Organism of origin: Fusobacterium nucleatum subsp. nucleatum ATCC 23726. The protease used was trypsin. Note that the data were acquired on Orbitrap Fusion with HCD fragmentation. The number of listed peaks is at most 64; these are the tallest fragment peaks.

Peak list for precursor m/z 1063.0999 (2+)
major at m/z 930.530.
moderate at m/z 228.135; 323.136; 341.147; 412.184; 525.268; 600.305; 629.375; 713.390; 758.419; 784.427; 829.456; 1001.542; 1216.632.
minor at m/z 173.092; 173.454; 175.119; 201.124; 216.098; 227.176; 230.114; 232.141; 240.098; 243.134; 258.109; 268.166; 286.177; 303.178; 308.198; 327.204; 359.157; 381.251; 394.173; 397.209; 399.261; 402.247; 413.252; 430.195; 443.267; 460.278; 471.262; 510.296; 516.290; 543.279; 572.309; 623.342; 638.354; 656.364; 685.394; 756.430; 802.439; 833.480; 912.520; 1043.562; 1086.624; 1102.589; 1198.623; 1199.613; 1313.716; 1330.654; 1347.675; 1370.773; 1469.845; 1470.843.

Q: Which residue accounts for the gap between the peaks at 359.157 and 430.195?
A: Taking the difference yields 71.038, in agreement with alanine (A), residue mass 71.037.

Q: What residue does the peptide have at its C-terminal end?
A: It is lysine (K).

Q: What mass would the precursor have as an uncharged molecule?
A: It comes to 2124.185 Da, via (m/z − 1.00728) × 2.

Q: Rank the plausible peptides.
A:
#1 EQTALLVGGGIGVPPLYELAK (very high)

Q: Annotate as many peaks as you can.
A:
  173.092 TA internal
  201.124 y2-NH3
  227.176 LL internal
  230.114 a2
  240.098 b2-H2O
  243.134 EL internal
  258.109 b2
  268.166 TAL-H2O internal
  286.177 TAL internal
  308.198 PPL internal
  341.147 b3-H2O
  359.157 b3
  399.261 TALL internal
  412.184 b4-H2O
  430.195 b4
  460.278 y4
  471.262 PPLY internal
  525.268 b5-H2O
  543.279 b5
  600.305 PPLYE internal
  623.342 y5
  638.354 b6-H2O
  656.364 b6
  713.390 PPLYEL internal
  833.480 y7
  912.520 y8-H2O
  930.530 y8
  1086.624 y10
  1370.773 y14
  1469.845 y15
  1470.843 y15 13C
Further peaks fit a co-eluting peptide: INVTGANSTGVYNTGEFLMNTATAEINVAGR, 3+, precursor 1062.52. Ions: y1 175.119, b2 228.135, y2 232.141, y3 303.178, b3 327.204, y4 402.247, y5 516.290, y6 629.375, y7 758.419, y8 829.456, y10 1001.542, y11 1102.589, y12 1216.632, y13 1347.675